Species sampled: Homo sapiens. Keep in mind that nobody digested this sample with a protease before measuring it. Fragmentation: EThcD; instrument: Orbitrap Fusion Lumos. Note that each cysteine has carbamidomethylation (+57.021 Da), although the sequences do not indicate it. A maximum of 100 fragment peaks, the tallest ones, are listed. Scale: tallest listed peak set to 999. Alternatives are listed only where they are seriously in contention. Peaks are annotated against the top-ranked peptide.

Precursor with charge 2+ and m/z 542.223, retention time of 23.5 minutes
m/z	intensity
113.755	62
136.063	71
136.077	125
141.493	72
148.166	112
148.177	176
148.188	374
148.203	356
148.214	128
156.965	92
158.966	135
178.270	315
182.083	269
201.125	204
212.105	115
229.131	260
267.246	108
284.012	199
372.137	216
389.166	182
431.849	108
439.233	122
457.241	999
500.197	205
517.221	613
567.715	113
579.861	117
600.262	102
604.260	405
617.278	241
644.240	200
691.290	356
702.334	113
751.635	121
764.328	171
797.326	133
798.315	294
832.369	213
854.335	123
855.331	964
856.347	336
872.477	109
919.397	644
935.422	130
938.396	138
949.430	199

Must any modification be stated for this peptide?
No reportable modification.

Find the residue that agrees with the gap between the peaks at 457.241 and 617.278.
With a residue mass of 160.031, cysteine (C) with carbamidomethylation matches the gap of 160.037.

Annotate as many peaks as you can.
136.077 -> immonium Y; 182.083 -> y_1; 201.125 -> a_2; 212.105 -> internal PN; 372.137 -> internal PNC; 457.241 -> c_4; 500.197 -> internal PNCQ; 617.278 -> c_5; 644.240 -> y_5; 797.326 -> b_7-H2O; 798.315 -> b_7-NH3; 832.369 -> c_7; 855.331 -> y_7; 919.397 -> c_8; 938.396 -> z_8

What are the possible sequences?
1. EVPNCQSSY [near certain, 99%]

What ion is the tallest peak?
m/z 457.241 = c_4; the first 4 residues (EVPN), charge 1+.

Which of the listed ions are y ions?
y1, y5 and y7.

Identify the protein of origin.
ETS translocation variant 5 (ETV5, P41161), residues 304 to 312.